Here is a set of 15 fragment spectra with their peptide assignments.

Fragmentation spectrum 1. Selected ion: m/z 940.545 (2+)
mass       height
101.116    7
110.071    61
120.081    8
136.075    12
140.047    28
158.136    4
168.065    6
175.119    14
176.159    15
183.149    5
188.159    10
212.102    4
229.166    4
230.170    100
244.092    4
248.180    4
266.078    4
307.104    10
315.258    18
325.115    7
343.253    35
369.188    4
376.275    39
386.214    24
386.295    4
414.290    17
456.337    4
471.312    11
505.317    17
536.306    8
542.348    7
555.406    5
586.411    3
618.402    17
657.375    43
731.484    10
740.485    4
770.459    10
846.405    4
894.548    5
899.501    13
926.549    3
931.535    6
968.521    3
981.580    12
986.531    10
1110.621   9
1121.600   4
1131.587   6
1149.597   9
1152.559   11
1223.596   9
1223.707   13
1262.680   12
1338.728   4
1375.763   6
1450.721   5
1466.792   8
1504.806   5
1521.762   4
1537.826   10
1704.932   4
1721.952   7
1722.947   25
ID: (+229.16)-LAGADIESYLLEK(+229.16), firm, 99%
Monoisotopic mass: 1879.0708 Da
Backbone bonds with an ion: 12 of 12
Order not fixed by the main ion series: none
Annotated peaks: 136.075 = immonium Y, 230.170 = intact tag, 244.092 = internal GAD, 315.258 = a1, 343.253 = b1, 376.275 = y1, 386.295 = a2, 414.290 = b2, 471.312 = b3, 505.317 = y2, 542.348 = b4, 618.402 = y3, 657.375 = b5, 731.484 = y4, 770.459 = b6, 894.548 = y5, 899.501 = b7, 931.535 = parent-H2O^2, 968.521 = b8-H2O, 981.580 = y6, 986.531 = b8, 1110.621 = y7, 1121.600 = a9, 1131.587 = b9-H2O, 1149.597 = b9, 1223.707 = y8, 1262.680 = b10, 1338.728 = y9, 1375.763 = b11, 1466.792 = y11, 1504.806 = b12, 1537.826 = y12

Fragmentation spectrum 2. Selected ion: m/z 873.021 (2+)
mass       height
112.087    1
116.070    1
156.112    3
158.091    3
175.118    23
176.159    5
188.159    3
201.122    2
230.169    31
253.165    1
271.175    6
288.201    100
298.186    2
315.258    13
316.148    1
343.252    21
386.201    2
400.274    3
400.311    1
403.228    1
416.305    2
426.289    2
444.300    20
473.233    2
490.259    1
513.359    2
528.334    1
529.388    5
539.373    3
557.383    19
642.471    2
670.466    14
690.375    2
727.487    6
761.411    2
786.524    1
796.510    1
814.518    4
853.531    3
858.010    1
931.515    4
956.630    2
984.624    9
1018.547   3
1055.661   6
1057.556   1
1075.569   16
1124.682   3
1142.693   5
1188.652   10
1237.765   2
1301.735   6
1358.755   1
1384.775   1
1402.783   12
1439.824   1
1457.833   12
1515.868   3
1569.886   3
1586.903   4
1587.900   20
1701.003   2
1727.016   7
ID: (+229.16)-LTLLGSGLASISDIR, firm, 99%
Monoisotopic mass: 1744.0297 Da
Backbone bonds with an ion: 13 of 14
Order not fixed by the main ion series: G7-L8
Annotated peaks: 112.087 = immonium R-NH3, 158.091 = y1-NH3, 175.118 = y1, 201.122 = internal SI, 230.169 = intact tag, 271.175 = y2-NH3, 288.201 = y2, 315.258 = a1, 316.148 = internal ISD, 343.252 = b1, 386.201 = y3-NH3, 403.228 = y3, 416.305 = a2, 426.289 = b2-H2O, 444.300 = b2, 473.233 = y4-NH3, 490.259 = y4, 529.388 = a3, 539.373 = b3-H2O, 557.383 = b3, 642.471 = a4, 670.466 = b4, 690.375 = y6, 727.487 = b5, 761.411 = y7, 786.524 = a6, 796.510 = b6-H2O, 814.518 = b6, 853.531 = b7-H2O, 931.515 = y9, 956.630 = a8, 984.624 = b8, 1018.547 = y10, 1055.661 = b9, 1057.556 = y11-H2O, 1075.569 = y11, 1124.682 = b10-H2O, 1142.693 = b10, 1188.652 = y12, 1237.765 = b11-H2O, 1301.735 = y13, 1384.775 = y14-H2O, 1402.783 = y14, 1439.824 = b13-H2O, 1457.833 = b13

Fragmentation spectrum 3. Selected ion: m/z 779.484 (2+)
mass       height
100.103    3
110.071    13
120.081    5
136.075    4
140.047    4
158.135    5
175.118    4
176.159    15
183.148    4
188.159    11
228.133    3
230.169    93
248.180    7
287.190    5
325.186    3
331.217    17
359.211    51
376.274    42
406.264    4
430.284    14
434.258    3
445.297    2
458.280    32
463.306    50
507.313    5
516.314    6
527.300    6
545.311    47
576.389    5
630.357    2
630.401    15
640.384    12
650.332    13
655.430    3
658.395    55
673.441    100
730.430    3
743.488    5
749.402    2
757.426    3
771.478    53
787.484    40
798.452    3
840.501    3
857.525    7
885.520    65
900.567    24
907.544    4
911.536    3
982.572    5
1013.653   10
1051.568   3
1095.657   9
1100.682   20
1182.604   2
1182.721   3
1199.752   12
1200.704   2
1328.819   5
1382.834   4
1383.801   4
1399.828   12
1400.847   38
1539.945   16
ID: (+229.16)-EVSLLNPISK(+229.16), firm, 99%
Monoisotopic mass: 1556.9543 Da
Backbone bonds with an ion: 9 of 9
Order not fixed by the main ion series: none
Annotated peaks: 228.133 = internal LN, 230.169 = intact tag, 325.186 = internal LNP, 331.217 = a1, 359.211 = b1, 376.274 = y1, 430.284 = a2, 445.297 = y2-H2O, 458.280 = b2, 463.306 = y2, 527.300 = b3-H2O, 545.311 = b3, 576.389 = y3, 630.401 = a4, 640.384 = b4-H2O, 655.430 = y4-H2O, 658.395 = b4, 673.441 = y4, 743.488 = a5, 771.478 = b5, 787.484 = y5, 857.525 = a6, 885.520 = b6, 900.567 = y6, 982.572 = b7, 1013.653 = y7, 1095.657 = b8, 1100.682 = y8, 1182.721 = y9-NH3, 1199.752 = y9

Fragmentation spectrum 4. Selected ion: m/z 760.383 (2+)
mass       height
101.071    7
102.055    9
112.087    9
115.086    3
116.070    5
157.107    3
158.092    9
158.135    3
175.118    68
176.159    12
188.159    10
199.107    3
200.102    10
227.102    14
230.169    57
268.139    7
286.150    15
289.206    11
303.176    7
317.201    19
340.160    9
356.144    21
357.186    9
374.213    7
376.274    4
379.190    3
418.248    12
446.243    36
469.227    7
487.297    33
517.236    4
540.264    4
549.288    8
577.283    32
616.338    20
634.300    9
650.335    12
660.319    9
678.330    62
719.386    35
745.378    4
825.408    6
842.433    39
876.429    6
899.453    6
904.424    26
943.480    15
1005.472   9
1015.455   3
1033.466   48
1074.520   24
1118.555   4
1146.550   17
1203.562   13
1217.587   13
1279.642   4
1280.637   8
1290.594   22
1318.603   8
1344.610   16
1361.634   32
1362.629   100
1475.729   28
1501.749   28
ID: (+229.16)-SEMTPEELAQR, firm, 99%
Monoisotopic mass: 1518.7551 Da
Backbone bonds with an ion: 10 of 10
Order not fixed by the main ion series: none
Annotated peaks: 101.071 = immonium Q, 102.055 = immonium E, 112.087 = immonium R-NH3, 157.107 = y1-H2O, 158.092 = y1-NH3, 175.118 = y1, 199.107 = internal TP, 200.102 = internal AQ, 227.102 = internal PE, 230.169 = intact tag, 286.150 = y2-NH3, 289.206 = a1, 303.176 = y2, 317.201 = b1, 356.144 = internal PEE, 357.186 = y3-NH3, 374.213 = y3, 418.248 = a2, 446.243 = b2, 469.227 = internal PEEL, 487.297 = y4, 540.264 = internal PEELA, 549.288 = a3, 577.283 = b3, 616.338 = y5, 650.335 = a4, 660.319 = b4-H2O, 678.330 = b4, 745.378 = y6, 825.408 = y7-NH3, 842.433 = y7, 876.429 = a6, 904.424 = b6, 943.480 = y8, 1005.472 = a7, 1015.455 = b7-H2O, 1033.466 = b7, 1074.520 = y9, 1118.555 = a8, 1146.550 = b8, 1203.562 = y10, 1217.587 = b9

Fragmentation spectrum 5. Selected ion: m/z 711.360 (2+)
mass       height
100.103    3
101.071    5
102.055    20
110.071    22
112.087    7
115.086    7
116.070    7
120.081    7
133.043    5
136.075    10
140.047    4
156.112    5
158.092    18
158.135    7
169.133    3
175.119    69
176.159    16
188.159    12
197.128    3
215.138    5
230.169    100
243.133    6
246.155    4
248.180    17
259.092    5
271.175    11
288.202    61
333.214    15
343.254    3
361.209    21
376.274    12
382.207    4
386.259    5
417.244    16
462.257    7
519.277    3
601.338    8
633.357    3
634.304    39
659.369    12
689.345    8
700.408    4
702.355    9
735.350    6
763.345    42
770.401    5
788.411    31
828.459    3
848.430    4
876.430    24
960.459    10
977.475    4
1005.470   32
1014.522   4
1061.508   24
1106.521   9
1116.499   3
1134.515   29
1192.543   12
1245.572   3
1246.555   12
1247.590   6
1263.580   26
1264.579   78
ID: (+229.16)-MTGDELEELR, firm, 99%
Monoisotopic mass: 1420.7071 Da
Backbone bonds with an ion: 9 of 9
Order not fixed by the main ion series: none
Annotated peaks: 102.055 = immonium E, 112.087 = immonium R-NH3, 158.092 = y1-NH3, 175.119 = y1, 215.138 = internal EL-CO, 230.169 = intact tag, 243.133 = internal EL, 259.092 = internal EE, 271.175 = y2-NH3, 288.202 = y2, 333.214 = a1, 361.209 = b1, 417.244 = y3, 462.257 = b2, 519.277 = b3, 634.304 = b4, 659.369 = y5, 702.355 = parent-H2O^2, 735.350 = a5, 763.345 = b5, 770.401 = y6-H2O, 788.411 = y6, 848.430 = a6, 876.430 = b6, 960.459 = y8, 977.475 = a7, 1005.470 = b7, 1061.508 = y9, 1106.521 = a8, 1116.499 = b8-H2O, 1134.515 = b8, 1247.590 = b9

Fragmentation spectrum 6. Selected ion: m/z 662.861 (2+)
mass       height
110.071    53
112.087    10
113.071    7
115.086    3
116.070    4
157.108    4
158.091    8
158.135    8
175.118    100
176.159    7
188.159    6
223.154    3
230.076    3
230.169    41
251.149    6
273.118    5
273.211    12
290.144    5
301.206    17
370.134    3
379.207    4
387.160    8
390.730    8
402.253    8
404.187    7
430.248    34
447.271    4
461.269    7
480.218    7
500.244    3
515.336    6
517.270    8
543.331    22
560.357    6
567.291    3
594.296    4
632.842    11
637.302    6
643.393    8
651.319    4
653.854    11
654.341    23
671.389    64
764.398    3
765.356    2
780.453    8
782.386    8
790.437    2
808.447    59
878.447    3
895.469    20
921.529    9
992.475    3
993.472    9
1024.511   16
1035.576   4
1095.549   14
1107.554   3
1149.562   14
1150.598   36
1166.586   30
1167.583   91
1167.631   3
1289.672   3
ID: (+229.16)-AELQHLNDR, firm, 99%
Monoisotopic mass: 1323.7098 Da
Backbone bonds with an ion: 8 of 8
Order not fixed by the main ion series: none
Annotated peaks: 110.071 = immonium H, 112.087 = immonium R-NH3, 157.108 = y1-H2O, 158.091 = y1-NH3, 175.118 = y1, 223.154 = internal HL-CO, 230.076 = internal ND, 230.169 = intact tag, 251.149 = internal HL, 273.118 = y2-NH3, 273.211 = a1, 290.144 = y2, 301.206 = b1, 379.207 = internal LQH, 387.160 = y3-NH3, 402.253 = a2, 404.187 = y3, 430.248 = b2, 461.269 = b6^2, 480.218 = internal HLND, 500.244 = y4-NH3, 515.336 = a3, 517.270 = y4, 543.331 = b3, 567.291 = b8-NH3^2, 637.302 = y5-NH3, 643.393 = a4, 653.854 = parent-H2O^2, 671.389 = b4, 765.356 = y6-NH3, 780.453 = a5, 782.386 = y6, 790.437 = b5-H2O, 808.447 = b5, 878.447 = y7-NH3, 895.469 = y7, 921.529 = b6, 1024.511 = y8, 1035.576 = b7, 1150.598 = b8

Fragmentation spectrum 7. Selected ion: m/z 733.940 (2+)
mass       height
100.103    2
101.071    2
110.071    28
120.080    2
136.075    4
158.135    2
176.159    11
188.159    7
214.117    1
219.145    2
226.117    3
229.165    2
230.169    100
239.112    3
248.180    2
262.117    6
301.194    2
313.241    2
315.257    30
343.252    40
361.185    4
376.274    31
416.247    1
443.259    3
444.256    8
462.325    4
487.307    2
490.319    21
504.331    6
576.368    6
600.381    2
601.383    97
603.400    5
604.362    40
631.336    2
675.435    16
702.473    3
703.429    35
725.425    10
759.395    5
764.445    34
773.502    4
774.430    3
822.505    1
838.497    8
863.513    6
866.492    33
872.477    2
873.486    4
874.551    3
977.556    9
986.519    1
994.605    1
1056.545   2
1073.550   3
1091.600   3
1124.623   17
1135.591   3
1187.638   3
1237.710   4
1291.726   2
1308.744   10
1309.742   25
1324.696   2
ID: (+229.16)-IFNVYPQK(+229.16), firm, 99%
Monoisotopic mass: 1465.8699 Da
Backbone bonds with an ion: 7 of 7
Order not fixed by the main ion series: none
Annotated peaks: 101.071 = immonium Q, 120.080 = immonium F, 136.075 = immonium Y, 214.117 = internal NV, 226.117 = internal PQ, 230.169 = intact tag, 262.117 = internal FN, 315.257 = a1, 343.252 = b1, 361.185 = internal FNV, 376.274 = y1, 462.325 = a2, 487.307 = y2-NH3, 490.319 = b2, 504.331 = y2, 576.368 = a3, 601.383 = y3, 604.362 = b3, 675.435 = a4, 703.429 = b4, 725.425 = parent-NH3^2, 764.445 = y4, 838.497 = a5, 863.513 = y5, 866.492 = b5, 977.556 = y6, 1091.600 = b7, 1124.623 = y7

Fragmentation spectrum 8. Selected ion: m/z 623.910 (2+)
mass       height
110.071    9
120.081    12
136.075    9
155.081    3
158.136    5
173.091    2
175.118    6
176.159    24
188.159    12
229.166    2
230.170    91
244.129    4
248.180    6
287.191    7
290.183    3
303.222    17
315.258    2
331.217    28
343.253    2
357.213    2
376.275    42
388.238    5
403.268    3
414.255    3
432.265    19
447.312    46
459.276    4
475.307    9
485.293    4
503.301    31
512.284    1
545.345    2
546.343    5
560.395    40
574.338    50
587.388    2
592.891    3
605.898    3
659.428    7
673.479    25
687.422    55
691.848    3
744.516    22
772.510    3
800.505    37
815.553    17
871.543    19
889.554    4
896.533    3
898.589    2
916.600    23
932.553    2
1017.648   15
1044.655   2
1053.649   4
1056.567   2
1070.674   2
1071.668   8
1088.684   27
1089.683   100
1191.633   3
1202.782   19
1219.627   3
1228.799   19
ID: (+229.16)-TTAALLAK(+229.16), firm, 99%
Monoisotopic mass: 1245.8062 Da
Backbone bonds with an ion: 7 of 7
Order not fixed by the main ion series: none
Annotated peaks: 155.081 = internal TA-H2O, 173.091 = internal TA, 230.170 = intact tag, 244.129 = internal TAA, 303.222 = a1, 331.217 = b1, 357.213 = internal TAAL, 376.275 = y1, 414.255 = b2-H2O, 432.265 = b2, 447.312 = y2, 475.307 = a3, 485.293 = b3-H2O, 503.301 = b3, 546.343 = a4, 560.395 = y3, 574.338 = b4, 659.428 = a5, 673.479 = y4, 687.422 = b5, 744.516 = y5, 772.510 = a6, 800.505 = b6, 815.553 = y6, 871.543 = b7, 898.589 = y7-H2O, 916.600 = y7

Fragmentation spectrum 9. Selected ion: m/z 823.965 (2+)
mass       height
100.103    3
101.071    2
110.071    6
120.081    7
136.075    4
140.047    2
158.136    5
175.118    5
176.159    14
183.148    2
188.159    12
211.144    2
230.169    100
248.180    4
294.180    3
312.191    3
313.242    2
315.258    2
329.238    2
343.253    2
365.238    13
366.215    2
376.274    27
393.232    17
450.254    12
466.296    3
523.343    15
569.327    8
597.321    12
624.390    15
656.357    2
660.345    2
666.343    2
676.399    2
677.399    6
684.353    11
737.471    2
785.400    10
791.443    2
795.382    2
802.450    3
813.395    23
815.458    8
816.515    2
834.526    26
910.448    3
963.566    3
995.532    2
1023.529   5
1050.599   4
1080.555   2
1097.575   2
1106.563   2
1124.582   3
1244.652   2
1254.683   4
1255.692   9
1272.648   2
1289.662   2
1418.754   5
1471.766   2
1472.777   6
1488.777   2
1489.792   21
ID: (+229.16)-YGFSEPLTFK(+229.16), firm, 99%
Monoisotopic mass: 1645.9121 Da
Backbone bonds with an ion: 9 of 9
Order not fixed by the main ion series: none
Annotated peaks: 120.081 = immonium F, 136.075 = immonium Y, 183.148 = internal PL-CO, 211.144 = internal PL, 230.169 = intact tag, 294.180 = internal PLT-H2O, 312.191 = internal PLT, 365.238 = a1, 376.274 = y1, 393.232 = b1, 450.254 = b2, 523.343 = y2, 569.327 = a3, 597.321 = b3, 624.390 = y3, 656.357 = a4, 666.343 = b4-H2O, 684.353 = b4, 737.471 = y4, 785.400 = a5, 795.382 = b5-H2O, 813.395 = b5, 816.515 = y5-H2O, 834.526 = y5, 910.448 = b6, 963.566 = y6, 995.532 = a7, 1023.529 = b7, 1050.599 = y7, 1106.563 = b8-H2O, 1124.582 = b8, 1254.683 = y9

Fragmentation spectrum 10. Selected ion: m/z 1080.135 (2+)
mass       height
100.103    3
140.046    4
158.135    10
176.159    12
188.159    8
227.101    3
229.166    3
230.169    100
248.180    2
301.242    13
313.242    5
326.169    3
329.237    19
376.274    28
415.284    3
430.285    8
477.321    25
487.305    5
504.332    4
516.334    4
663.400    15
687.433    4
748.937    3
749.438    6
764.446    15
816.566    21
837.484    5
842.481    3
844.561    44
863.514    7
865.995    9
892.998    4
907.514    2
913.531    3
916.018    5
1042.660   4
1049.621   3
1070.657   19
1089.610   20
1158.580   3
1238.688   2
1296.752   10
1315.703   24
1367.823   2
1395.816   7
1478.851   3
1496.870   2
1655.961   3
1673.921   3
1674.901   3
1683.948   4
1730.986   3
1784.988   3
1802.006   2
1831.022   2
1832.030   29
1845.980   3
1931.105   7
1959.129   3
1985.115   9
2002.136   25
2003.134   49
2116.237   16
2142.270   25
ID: (+229.16)-VTGK(+229.16)PEPEVTWTK(+229.16), firm, 99%
Monoisotopic mass: 2158.2606 Da
Backbone bonds with an ion: 10 of 12
Order not fixed by the main ion series: P5-E6, P7-E8
Annotated peaks: 230.169 = intact tag, 301.242 = a1, 326.169 = internal PEV, 329.237 = b1, 376.274 = y1, 430.285 = b2, 477.321 = y2, 487.305 = b3, 516.334 = internal TGK(+229.16), 663.400 = y3, 748.937 = b10^2, 764.446 = y4, 816.566 = a4, 844.561 = b4, 863.514 = y5, 916.018 = y12^2, 1042.660 = a6, 1070.657 = b6, 1089.610 = y7, 1296.752 = b8, 1315.703 = y9, 1367.823 = a9, 1395.816 = b9, 1478.851 = b10-H2O, 1496.870 = b10, 1831.022 = y12

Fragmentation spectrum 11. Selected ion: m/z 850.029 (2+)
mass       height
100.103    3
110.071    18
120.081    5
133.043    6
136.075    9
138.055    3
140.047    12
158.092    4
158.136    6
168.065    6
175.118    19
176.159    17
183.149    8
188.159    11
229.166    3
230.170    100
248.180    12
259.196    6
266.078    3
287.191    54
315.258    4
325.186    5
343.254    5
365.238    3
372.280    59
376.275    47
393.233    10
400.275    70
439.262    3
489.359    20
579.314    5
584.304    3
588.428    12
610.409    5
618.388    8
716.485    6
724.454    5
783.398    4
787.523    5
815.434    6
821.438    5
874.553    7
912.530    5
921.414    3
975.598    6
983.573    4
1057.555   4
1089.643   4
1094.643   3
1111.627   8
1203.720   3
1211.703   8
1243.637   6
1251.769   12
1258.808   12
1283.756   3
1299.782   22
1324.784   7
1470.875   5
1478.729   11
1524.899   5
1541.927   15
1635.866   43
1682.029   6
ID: (+229.16)-GIPLNTSAQVLK(+229.16), firm, 99%
Monoisotopic mass: 1698.0446 Da
Backbone bonds with an ion: 10 of 11
Order not fixed by the main ion series: P3-L4
Annotated peaks: 230.170 = intact tag, 259.196 = a1, 287.191 = b1, 325.186 = internal PLN, 372.280 = a2, 376.275 = y1, 400.275 = b2, 489.359 = y2, 584.304 = internal PLNTSA, 588.428 = y3, 610.409 = b4, 716.485 = y4, 724.454 = b5, 787.523 = y5, 874.553 = y6, 912.530 = b7, 975.598 = y7, 983.573 = b8, 1089.643 = y8, 1111.627 = b9, 1299.782 = y10

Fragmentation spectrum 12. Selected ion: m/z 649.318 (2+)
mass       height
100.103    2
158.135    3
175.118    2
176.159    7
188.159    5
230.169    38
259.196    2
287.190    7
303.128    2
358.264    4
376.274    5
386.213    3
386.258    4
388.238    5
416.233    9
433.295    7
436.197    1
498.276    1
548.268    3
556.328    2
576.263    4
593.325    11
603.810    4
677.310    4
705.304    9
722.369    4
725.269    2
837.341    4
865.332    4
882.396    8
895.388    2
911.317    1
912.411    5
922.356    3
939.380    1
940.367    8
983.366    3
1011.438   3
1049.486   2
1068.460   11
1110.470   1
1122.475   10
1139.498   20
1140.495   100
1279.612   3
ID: (+229.16)-GEC(+57.02)EC(+57.02)GK(+229.16), firm, 99%
Monoisotopic mass: 1296.6208 Da
Backbone bonds with an ion: 6 of 6
Order not fixed by the main ion series: none
Annotated peaks: 230.169 = intact tag, 259.196 = a1, 287.190 = b1, 358.264 = y1-H2O, 376.274 = y1, 388.238 = a2, 416.233 = b2, 433.295 = y2, 548.268 = a3, 576.263 = b3, 593.325 = y3, 677.310 = a4, 705.304 = b4, 722.369 = y4, 837.341 = a5, 865.332 = b5, 882.396 = y5, 922.356 = b6, 1011.438 = y6

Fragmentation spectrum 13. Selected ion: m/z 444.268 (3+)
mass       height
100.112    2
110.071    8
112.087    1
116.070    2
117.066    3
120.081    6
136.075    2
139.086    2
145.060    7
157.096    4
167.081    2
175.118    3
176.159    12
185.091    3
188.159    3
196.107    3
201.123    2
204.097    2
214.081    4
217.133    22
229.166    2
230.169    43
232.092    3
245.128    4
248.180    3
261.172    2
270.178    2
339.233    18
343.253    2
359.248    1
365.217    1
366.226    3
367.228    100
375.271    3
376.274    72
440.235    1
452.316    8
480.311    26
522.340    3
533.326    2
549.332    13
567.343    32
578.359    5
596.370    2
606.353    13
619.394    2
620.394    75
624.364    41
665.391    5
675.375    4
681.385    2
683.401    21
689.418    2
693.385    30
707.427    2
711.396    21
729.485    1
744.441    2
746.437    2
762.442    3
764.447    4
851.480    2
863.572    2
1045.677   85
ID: (+229.16)-HISGSPFK(+229.16), firm, 99%
Monoisotopic mass: 1329.7811 Da
Backbone bonds with an ion: 6 of 7
Order not fixed by the main ion series: P6-F7
Annotated peaks: 110.071 = immonium H, 117.066 = internal SG-CO, 120.081 = immonium F, 145.060 = internal SG, 157.096 = internal SP-CO, 167.081 = internal SP-H2O, 185.091 = internal SP, 201.123 = internal IS, 214.081 = internal SGS-H2O, 217.133 = internal PF-CO, 230.169 = intact tag, 232.092 = internal SGS, 245.128 = internal PF, 339.233 = a1, 359.248 = y1-NH3, 367.228 = b1, 376.274 = y1, 452.316 = a2, 480.311 = b2, 549.332 = b3-H2O, 567.343 = b3, 596.370 = a4, 606.353 = b4-H2O, 620.394 = y3, 624.364 = b4, 683.401 = a5, 689.418 = y4-H2O, 693.385 = b5-H2O, 707.427 = y4, 711.396 = b5, 746.437 = y5-H2O, 764.447 = y5, 851.480 = y6

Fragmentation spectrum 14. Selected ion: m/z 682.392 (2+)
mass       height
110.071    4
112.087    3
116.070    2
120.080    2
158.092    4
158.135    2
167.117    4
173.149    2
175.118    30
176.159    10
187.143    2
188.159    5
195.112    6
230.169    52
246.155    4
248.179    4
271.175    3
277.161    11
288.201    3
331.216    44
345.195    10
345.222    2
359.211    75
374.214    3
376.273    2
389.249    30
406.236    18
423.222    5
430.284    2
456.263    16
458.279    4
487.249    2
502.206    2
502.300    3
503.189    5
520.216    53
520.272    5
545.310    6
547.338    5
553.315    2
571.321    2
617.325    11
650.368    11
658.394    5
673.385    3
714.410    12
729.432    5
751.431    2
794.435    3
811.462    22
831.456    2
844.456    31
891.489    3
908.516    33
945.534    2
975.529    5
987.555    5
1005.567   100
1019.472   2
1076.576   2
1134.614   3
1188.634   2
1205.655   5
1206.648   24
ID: (+229.16)-EPPPPIDTIR, firm, 99%
Monoisotopic mass: 1362.7710 Da
Backbone bonds with an ion: 7 of 9
Order not fixed by the main ion series: P5-D7
Annotated peaks: 112.087 = immonium R-NH3, 158.092 = y1-NH3, 167.117 = internal PP-CO, 175.118 = y1, 195.112 = internal PP, 230.169 = intact tag, 271.175 = y2-NH3, 288.201 = y2, 331.216 = a1, 359.211 = b1, 389.249 = y3, 406.236 = y7^2, 423.222 = internal PPID, 456.263 = b2, 487.249 = y4-NH3, 502.300 = internal PPPPI, 520.272 = internal PPPID, 553.315 = b3, 617.325 = internal PPPPID, 650.368 = b4, 673.385 = parent-H2O^2, 714.410 = y6, 794.435 = y7-NH3, 811.462 = y7, 891.489 = y8-NH3, 908.516 = y8, 975.529 = b7, 987.555 = y9-H2O, 1005.567 = y9, 1076.576 = b8

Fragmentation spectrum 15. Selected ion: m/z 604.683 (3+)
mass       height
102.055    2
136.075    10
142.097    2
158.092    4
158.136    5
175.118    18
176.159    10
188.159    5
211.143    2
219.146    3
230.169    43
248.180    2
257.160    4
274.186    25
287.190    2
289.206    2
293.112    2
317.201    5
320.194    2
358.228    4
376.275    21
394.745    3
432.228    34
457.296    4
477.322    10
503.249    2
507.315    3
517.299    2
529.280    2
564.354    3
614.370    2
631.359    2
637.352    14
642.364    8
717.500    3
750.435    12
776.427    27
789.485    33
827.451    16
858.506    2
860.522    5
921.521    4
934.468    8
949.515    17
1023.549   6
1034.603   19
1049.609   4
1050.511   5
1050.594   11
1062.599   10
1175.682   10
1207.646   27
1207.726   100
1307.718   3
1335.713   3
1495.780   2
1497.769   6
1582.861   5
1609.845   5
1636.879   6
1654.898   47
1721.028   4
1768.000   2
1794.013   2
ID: (+229.16)-SK(+229.16)DC(+57.02)ILC(+57.02)TK(+229.16), firm, 99%
Monoisotopic mass: 1811.0254 Da
Backbone bonds with an ion: 7 of 8
Order not fixed by the main ion series: K2-D3
Annotated peaks: 230.169 = intact tag, 289.206 = a1, 317.201 = b1, 376.275 = y1, 477.322 = y2, 637.352 = y3, 750.435 = y4, 789.485 = b3, 921.521 = a4, 949.515 = b4, 1023.549 = y6, 1034.603 = a5, 1062.599 = b5, 1175.682 = b6, 1307.718 = a7, 1335.713 = b7

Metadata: The specimen is from Nematostella vectensis. Cleaved with trypsin. The spectra were recorded on Q Exactive.